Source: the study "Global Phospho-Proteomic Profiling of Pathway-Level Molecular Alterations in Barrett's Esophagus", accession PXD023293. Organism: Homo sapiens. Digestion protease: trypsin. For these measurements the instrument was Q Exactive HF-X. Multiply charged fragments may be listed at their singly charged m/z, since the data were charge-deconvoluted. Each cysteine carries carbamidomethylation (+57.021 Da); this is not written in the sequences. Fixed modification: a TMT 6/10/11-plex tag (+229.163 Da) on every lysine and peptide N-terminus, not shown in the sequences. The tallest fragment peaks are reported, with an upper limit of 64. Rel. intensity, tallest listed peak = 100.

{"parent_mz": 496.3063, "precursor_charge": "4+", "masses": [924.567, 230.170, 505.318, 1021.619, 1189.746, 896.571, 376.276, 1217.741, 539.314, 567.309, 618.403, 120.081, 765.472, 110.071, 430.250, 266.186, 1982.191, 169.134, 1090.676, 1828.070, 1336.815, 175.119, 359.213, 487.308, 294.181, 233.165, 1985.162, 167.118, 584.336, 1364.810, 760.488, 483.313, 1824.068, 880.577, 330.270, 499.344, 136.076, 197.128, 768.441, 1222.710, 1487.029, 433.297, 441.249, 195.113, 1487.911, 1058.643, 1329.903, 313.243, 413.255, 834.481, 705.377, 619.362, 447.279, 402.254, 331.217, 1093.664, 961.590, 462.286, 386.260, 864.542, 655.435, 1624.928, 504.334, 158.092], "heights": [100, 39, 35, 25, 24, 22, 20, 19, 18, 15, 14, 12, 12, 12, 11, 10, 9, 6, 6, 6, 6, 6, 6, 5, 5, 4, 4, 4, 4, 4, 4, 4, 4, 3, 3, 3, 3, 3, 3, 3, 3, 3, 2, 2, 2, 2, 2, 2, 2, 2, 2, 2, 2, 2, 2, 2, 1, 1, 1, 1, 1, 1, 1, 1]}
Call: EAHKPPVFIEK - confident, 99%
PTMs: only the fixed ones
Molecular formula: C85[13C]12H155N18[15N]3O22
Theoretical neutral mass: 1981.1969 Da
Precursor error: -0.4 ppm
Backbone bonds with an ion: 10 of 10
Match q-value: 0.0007
Protein match: Palladin (PALLD, Q8WX93)
Position in protein: 1229-1239
Species: Homo sapiens
Precursor neutral mass: 1981.196 Da
Residues the ladder does not order: none
Fragment ions: y1 (376.28), y2 (505.32), y3 (618.40), y4 (765.47), y5 (864.54), y6 (961.59), y7 (1058.64), b1 (359.21), b2 (430.25), b3 (567.31), b4 (924.57), b5 (1021.62), b7 (1217.74), b8 (1364.81), y2-18 (487.31), a1 (331.22), a2 (402.25), a3 (539.31), a4 (896.57), a7 (1189.75), a8 (1336.82), internal-PP-28 (167.12), internal-PV-28 (169.13), internal-PP (195.11), internal-PV (197.13), internal-PPV (294.18), internal-PPVF (441.25), imm H (110.07), imm F (120.08), intact tag (230.17)